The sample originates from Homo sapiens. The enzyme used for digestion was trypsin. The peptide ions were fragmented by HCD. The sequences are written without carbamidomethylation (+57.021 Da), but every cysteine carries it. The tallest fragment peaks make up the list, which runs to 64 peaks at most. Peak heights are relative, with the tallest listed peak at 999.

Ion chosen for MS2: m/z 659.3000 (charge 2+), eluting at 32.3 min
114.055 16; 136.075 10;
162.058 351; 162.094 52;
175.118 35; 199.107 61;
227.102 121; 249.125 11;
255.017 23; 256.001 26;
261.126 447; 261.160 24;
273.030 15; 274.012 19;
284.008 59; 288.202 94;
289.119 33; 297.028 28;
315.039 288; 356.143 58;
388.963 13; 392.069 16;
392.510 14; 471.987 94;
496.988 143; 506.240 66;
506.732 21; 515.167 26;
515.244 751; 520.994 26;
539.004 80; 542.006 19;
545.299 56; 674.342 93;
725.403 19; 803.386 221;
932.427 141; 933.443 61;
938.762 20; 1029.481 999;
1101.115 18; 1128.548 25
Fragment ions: 175.118 [y1+ +R], 288.202 [y2+ +L], 545.299 [y4+ +QE], 674.342 [y5+ +E], 803.386 [y6+ +E], 932.427 [y7+ +E], 1029.481 [y8+ +P], 515.244 [y8++], 1128.548 [y9+ +V], 289.119 [b2+ +[+42.0106]-M[+15.9949]V], 506.240 [y8-H2O++], 506.732 [y8-NH3++], 162.058 [a1+], 261.126 [a2+], 199.107 [int(PE-CO)], 227.102 [int(PE)], 356.143 [int(PEE)]
Putative peptide: [+42.0106]-M[+15.9949]VPEEEQELR
How sure: 0.99
Next best: none found
Modifications: acetylation on the N-terminus and oxidation on M1
Elemental formula: C54H88N14O22S
Calculated monoisotopic mass: 1316.5918 Da
Precursor error: -4.8 ppm
Explained intensity: 76%
Cleavages seen: 8 of 9
Residues whose order the peaks leave open: Q7-E8